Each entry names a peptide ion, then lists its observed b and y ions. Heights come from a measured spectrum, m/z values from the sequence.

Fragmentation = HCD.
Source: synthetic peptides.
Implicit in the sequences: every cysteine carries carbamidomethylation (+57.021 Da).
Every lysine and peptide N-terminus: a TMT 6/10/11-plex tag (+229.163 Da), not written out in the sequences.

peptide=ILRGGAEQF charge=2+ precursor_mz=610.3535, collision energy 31
MZ=166.086|INT=18 y1
MZ=294.145|INT=10 y2
MZ=335.234|INT=3 b4++
MZ=343.254|INT=16 b1
MZ=363.745|INT=3 b5++
MZ=399.263|INT=6 b6++
MZ=456.338|INT=8 b2
MZ=463.785|INT=99 b7++
MZ=527.814|INT=100 b8++
MZ=612.439|INT=7 b3
MZ=764.369|INT=5 y7
MZ=797.519|INT=6 b6
MZ=877.453|INT=35 y8
MZ=926.562|INT=28 b7
MZ=1054.621|INT=9 b8

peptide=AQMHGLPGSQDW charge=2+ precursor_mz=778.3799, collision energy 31
MZ=205.097|INT=5 y1
MZ=301.207|INT=3 b1
MZ=320.124|INT=5 y2
MZ=429.266|INT=8 b2
MZ=434.239|INT=16 b6++
MZ=448.183|INT=2 y3
MZ=482.765|INT=1 b7++
MZ=511.276|INT=6 b8++
MZ=554.792|INT=3 b9++
MZ=560.306|INT=16 b3
MZ=618.821|INT=3 b10++
MZ=676.335|INT=19 b11++
MZ=689.289|INT=66 y6
MZ=697.365|INT=24 b4
MZ=754.387|INT=66 b5
MZ=802.373|INT=2 y7
MZ=867.471|INT=100 b6
MZ=996.453|INT=2 y9
MZ=1021.545|INT=4 b8
MZ=1108.577|INT=3 b9
MZ=1236.636|INT=2 b10
MZ=1351.663|INT=1 b11

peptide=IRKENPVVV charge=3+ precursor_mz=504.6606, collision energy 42
MZ=118.086|INT=15 y1
MZ=217.155|INT=21 y2
MZ=250.181|INT=3 b2++
MZ=343.254|INT=9 b1
MZ=428.810|INT=3 b3++
MZ=493.332|INT=33 b4++
MZ=507.313|INT=3 y7++
MZ=550.353|INT=100 b5++
MZ=598.879|INT=73 b6++
MZ=648.414|INT=27 b7++

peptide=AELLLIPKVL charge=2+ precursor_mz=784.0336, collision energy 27
MZ=301.207|INT=9 b1
MZ=430.250|INT=19 b2
MZ=543.334|INT=20 b3
MZ=588.428|INT=2 y3
MZ=656.418|INT=29 b4
MZ=668.952|INT=23 b8++
MZ=685.481|INT=100 y4
MZ=718.486|INT=62 b9++
MZ=769.502|INT=44 b5
MZ=798.565|INT=28 y5
MZ=882.586|INT=62 b6
MZ=911.649|INT=22 y6
MZ=1024.733|INT=11 y7
MZ=1137.817|INT=9 y8
MZ=1266.860|INT=5 y9

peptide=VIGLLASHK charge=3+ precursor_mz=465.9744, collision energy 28
MZ=257.171|INT=100 y2++
MZ=300.687|INT=81 y3++
MZ=329.239|INT=7 b1
MZ=336.206|INT=44 y4++
MZ=376.276|INT=76 y1
MZ=392.748|INT=14 y5++
MZ=442.323|INT=4 b2
MZ=449.290|INT=1 y6++
MZ=477.800|INT=2 y7++
MZ=499.344|INT=27 b3
MZ=510.824|INT=7 b8++
MZ=513.335|INT=50 y2
MZ=534.342|INT=4 y8++
MZ=600.367|INT=43 y3
MZ=612.428|INT=78 b4
MZ=671.404|INT=22 y4
MZ=725.512|INT=39 b5
MZ=784.488|INT=2 y5
MZ=796.549|INT=22 b6
MZ=883.581|INT=17 b7

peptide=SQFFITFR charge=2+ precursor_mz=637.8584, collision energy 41
MZ=175.119|INT=72 y1
MZ=317.202|INT=23 b1
MZ=322.187|INT=14 y2
MZ=423.235|INT=8 y3
MZ=445.261|INT=62 b2
MZ=536.319|INT=8 y4
MZ=592.329|INT=100 b3
MZ=683.388|INT=11 y5
MZ=739.398|INT=86 b4
MZ=830.456|INT=11 y6
MZ=852.482|INT=21 b5
MZ=953.529|INT=7 b6
MZ=958.515|INT=9 y7